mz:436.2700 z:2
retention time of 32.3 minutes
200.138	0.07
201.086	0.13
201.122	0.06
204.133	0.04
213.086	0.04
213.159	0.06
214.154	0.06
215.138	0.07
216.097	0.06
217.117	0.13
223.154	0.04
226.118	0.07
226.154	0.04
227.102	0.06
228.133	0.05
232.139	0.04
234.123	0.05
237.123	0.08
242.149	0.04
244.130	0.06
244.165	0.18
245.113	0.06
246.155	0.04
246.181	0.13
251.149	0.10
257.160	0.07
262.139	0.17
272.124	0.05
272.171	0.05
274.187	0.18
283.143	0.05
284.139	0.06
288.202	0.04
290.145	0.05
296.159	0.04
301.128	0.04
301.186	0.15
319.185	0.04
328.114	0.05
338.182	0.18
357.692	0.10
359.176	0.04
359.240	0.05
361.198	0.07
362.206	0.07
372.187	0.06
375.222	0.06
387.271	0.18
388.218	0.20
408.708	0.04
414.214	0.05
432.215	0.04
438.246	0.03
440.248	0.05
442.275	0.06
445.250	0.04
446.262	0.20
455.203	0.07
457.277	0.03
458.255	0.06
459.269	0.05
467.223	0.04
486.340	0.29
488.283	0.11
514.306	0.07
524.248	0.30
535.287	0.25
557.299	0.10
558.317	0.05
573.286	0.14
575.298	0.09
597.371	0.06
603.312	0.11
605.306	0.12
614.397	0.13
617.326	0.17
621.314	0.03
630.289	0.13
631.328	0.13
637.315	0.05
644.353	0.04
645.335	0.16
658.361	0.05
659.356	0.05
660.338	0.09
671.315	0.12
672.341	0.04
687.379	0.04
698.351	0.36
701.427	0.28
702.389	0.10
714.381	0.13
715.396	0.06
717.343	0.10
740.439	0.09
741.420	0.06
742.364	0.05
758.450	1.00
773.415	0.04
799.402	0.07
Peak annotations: [(257.160, "y2-NH3+"), (274.187, "y2+"), (372.187, "internal GSQV"), (387.271, "y3+"), (486.340, "y4+"), (597.371, "y5-NH3+"), (614.397, "y5+"), (701.427, "y6+"), (740.439, "y7-H2O+"), (741.420, "y7-NH3+"), (758.450, "y7+")]
Proposed peptides:
  LGSQVIVR [0.99]
Chemical formula: C38H70N12O11
Theoretical neutral mass: 870.5287 Da
Precursor mass error: -3.7 ppm
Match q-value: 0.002
Precursor neutral mass: 870.525 Da
Residues the ladder does not order: V7-R8

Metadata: The sample: organism: enrichment culture dominated by Candidatus Alkanivorans nitratireducens; material: enrichment culture cells; treatment: butane and nitrate; time: Phase 2 (nitrite reduction after nitrate depletion); setting: anaerobic bioreactor. Proteolysis: trypsin. Instrument: Q Exactive (fragmentation by HCD).